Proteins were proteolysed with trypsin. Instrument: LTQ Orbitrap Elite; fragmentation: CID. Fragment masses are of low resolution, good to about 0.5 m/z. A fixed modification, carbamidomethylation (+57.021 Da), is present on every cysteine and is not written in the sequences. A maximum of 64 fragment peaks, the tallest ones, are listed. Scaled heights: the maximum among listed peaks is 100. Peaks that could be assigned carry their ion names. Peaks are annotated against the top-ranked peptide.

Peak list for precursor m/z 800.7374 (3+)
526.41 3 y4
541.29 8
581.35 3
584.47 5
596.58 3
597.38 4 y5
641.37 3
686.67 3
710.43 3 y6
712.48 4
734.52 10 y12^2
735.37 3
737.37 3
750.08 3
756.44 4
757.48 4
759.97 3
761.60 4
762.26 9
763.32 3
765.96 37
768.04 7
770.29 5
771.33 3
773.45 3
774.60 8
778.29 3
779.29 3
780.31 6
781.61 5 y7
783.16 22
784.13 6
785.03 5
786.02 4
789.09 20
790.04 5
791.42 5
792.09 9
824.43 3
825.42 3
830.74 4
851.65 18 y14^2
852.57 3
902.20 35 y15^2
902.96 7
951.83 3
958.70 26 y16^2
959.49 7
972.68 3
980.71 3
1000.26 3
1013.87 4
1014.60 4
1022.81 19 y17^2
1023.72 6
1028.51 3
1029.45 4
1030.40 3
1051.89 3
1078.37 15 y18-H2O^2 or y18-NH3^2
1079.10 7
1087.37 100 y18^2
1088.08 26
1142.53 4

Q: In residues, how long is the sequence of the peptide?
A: Residue count: 20.

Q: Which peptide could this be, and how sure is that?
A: VQEQLTSFWEENQALATHIR, probability 99%

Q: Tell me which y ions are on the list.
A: y4, y5, y6, y7, y12, y14, y15, y16, y17 and y18.

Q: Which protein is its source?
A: Laminin subunit alpha-5 (Lama5, F1MAN8), residues 2350 to 2369.